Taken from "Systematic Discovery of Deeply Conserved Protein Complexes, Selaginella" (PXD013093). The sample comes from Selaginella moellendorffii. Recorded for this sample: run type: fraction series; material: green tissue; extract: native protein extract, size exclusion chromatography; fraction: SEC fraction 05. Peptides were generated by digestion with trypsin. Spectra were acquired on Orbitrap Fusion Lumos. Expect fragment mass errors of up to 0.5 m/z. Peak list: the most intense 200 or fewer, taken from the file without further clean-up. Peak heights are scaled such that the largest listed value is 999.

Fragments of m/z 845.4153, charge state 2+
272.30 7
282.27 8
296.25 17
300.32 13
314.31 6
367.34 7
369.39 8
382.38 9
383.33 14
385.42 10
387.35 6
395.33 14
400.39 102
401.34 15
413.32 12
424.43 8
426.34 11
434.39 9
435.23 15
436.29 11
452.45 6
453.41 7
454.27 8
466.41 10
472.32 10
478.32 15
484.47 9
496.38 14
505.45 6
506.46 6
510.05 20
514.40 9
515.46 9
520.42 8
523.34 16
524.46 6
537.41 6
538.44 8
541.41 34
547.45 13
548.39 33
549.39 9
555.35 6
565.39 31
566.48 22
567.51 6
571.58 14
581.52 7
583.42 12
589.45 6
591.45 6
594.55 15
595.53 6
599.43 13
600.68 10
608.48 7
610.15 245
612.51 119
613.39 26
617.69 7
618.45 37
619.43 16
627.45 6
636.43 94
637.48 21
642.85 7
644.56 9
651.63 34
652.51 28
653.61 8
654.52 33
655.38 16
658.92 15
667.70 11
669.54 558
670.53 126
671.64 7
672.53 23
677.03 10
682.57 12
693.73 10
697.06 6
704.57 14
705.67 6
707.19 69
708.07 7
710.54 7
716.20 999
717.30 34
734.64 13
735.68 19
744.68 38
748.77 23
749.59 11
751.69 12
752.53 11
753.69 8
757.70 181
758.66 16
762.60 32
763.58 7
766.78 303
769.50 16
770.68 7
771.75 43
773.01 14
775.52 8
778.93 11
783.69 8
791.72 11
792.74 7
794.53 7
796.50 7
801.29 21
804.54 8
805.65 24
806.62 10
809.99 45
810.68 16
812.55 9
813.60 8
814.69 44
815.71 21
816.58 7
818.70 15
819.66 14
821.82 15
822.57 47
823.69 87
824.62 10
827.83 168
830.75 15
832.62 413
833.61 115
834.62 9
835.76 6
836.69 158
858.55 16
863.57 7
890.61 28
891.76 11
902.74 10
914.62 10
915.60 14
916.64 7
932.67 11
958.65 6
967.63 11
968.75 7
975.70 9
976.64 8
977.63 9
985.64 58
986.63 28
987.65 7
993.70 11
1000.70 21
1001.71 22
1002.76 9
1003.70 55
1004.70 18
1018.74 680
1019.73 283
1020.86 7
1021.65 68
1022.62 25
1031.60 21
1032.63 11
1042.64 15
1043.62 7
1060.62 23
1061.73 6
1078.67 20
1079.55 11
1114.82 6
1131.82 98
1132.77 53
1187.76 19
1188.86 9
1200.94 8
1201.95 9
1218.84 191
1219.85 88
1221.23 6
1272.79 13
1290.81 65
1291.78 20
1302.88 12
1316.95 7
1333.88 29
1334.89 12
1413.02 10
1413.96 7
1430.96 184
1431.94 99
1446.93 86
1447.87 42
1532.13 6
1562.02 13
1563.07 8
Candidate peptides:
1) ASTPDSIWYGPDRPK (secure)
PTMs: none | Elemental formula: C76H112N20O24 | Monoisotopic mass: 1688.8158 Da | Precursor mass error: +0.1 ppm | Explained intensity: 71% | Backbone bonds with an ion: 11 of 14 | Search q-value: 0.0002 | From protein: Chlorophyll a-b binding protein, chloroplastic (Lhcb2-1, D8SUF1) | Residues: 44-58 | Observed mass: 1688.816 Da | Residues the ladder does not order: A1-S2, P11-D12, P14-K15
Annotated peaks:
400.39	y3
401.34	y3 isotope
541.41	b6-H2O
610.15	y10++
612.51	y5
613.39	y5 isotope
651.63	y6-H2O
654.52	b7-H2O
655.38	b7-H2O isotope
669.54	y6
670.53	y6 isotope
672.53	b7
716.20	y12++
757.70	y13-H2O++
766.78	y13++
814.69	y7-H2O
815.71	y7-H2O isotope
832.62	y7
833.61	y7 isotope
836.69	p-H2O++
1000.70	y8-H2O
1001.71	y8-NH3
1002.76	y8-NH3 isotope
1003.70	b9-H2O
1004.70	b9-H2O isotope
1018.74	y8
1019.73	y8 isotope
1021.65	b9
1022.62	b9 isotope
1060.62	b10-H2O
1061.73	b10-H2O isotope
1131.82	y9
1132.77	y9 isotope
1218.84	y10
1219.85	y10 isotope
1290.81	b12
1291.78	b12 isotope
1333.88	y11
1334.89	y11 isotope
1430.96	y12
1431.94	y12 isotope
1446.93	b13
1447.87	b13 isotope